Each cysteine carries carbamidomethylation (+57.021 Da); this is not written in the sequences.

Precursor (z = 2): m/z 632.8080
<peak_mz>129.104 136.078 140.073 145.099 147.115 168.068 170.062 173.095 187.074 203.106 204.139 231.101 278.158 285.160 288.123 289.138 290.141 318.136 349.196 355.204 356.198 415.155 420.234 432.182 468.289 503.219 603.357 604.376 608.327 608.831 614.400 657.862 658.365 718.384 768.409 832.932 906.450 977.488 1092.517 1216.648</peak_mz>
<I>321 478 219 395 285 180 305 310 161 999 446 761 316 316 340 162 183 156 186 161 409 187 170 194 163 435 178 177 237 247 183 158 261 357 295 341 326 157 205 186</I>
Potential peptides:
1. TADAGMN[+0.9840]SEVIR, probability 0.80
Interpreted peaks:
- a2, 145.099
- b2, 173.095
- b3, 288.123
- y5, 603.357
- y6, 718.384
- y8, 906.450
- y9, 977.488
- y10, 1092.517

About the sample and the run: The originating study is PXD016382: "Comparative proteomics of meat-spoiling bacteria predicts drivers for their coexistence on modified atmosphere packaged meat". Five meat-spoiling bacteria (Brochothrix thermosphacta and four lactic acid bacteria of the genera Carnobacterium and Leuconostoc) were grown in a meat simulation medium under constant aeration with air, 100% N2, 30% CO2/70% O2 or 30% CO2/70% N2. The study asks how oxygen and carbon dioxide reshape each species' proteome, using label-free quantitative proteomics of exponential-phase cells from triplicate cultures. Conditions of this sample: material: bacterial cells; medium: meat simulation medium; time: exponential growth phase. Protein digestion was performed with trypsin. Setup: Q Exactive HF-X, HCD.